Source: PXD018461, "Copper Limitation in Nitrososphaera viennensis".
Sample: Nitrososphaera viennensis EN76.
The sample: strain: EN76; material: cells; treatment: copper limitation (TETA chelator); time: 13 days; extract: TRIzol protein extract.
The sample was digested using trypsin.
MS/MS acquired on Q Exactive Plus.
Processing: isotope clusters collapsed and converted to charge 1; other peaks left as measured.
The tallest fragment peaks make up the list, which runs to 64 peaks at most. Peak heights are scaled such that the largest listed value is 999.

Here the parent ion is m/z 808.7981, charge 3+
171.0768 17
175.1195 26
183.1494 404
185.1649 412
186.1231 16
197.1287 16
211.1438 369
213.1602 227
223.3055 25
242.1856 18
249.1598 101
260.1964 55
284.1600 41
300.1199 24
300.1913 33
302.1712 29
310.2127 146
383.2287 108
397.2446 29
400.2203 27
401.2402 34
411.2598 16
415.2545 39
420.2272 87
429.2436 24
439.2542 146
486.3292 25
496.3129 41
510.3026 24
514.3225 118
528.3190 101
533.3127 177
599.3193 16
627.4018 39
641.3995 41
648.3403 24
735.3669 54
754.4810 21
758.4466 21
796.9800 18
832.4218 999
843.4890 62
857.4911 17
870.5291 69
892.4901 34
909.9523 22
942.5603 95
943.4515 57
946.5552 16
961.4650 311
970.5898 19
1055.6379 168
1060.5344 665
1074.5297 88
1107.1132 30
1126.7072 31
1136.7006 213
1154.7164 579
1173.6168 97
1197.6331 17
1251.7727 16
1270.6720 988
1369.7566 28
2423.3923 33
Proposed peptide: VLSTLLKDGKVPIVEPSDLC[+57.0215]LK (confidence 0.99)
Formula: C109H190N26O33S
Calculated mass: 2423.3709 Da
Error: +0.6 ppm
Intensity explained: 90%
Protein match: Putative CRISPR-associated exonuclease, Cas4 family (NVIE_027860, A0A060HNL8)
Protein positions: 166-187
Species: Nitrososphaera viennensis
Observed mass: 2423.372 Da
Residues whose order the peaks leave open: V1-L2, K7-D8, G9-K10, L21-K22
Peak identities: 183.1494 is int(PI-CO), 185.1649 is a_2, 186.1231 is int(GK), 197.1287 is int(VP), 211.1438 is int(PI), 213.1602 is b_2, 242.1856 is y_2-H2O, 260.1964 is y_2, 284.1600 is int(LST-H2O), 300.1199 is int(PSD), 300.1913 is b_3, 302.1712 is int(LST), 310.2127 is int(VPI), 383.2287 is b_4-H2O, 400.2203 is int(DGKV), 401.2402 is b_4, 415.2545 is int(LSTL), 420.2272 is y_3, 429.2436 is int(KDGK), 439.2542 is int(PIVE), 486.3292 is a_5, 496.3129 is b_5-H2O, 514.3225 is b_5, 528.3190 is b_10++, 533.3127 is y_4, 627.4018 is b_6, 648.3403 is y_5, 735.3669 is y_6, 796.9800 is b_15++, 832.4218 is y_7, 870.5291 is b_8, 943.4515 is y_8-H2O, 946.5552 is b_18++, 961.4650 is y_8, 1055.6379 is b_10, 1060.5344 is y_9, 1136.7006 is b_11-H2O, 1154.7164 is b_11, 1173.6168 is y_10, 1251.7727 is b_12, 1270.6720 is y_11, 1369.7566 is y_12